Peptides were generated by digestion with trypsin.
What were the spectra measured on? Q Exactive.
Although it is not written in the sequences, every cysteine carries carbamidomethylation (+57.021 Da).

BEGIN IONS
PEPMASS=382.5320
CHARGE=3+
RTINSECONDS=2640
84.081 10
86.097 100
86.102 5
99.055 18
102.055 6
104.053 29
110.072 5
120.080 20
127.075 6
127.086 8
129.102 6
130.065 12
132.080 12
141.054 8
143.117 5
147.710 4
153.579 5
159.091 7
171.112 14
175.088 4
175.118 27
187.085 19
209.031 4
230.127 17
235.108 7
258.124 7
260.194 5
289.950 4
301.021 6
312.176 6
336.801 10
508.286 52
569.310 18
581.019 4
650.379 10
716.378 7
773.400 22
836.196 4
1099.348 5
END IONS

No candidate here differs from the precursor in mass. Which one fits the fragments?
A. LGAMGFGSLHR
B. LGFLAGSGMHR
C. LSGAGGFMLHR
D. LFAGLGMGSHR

A, i.e. LGAMGFGSLHR. Matched b and y ion counts: 6 for A, 3 for B, 2 for C and 2 for D.

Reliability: very strong
Fragment assignments: L/I immonium at 86.097; M immonium at 104.053; H immonium at 110.072; F immonium at 120.080; a2 at 143.117; b2 at 171.112; y1 at 175.118; y2 at 312.176; y5 at 569.310; y6 at 716.378; y7 at 773.400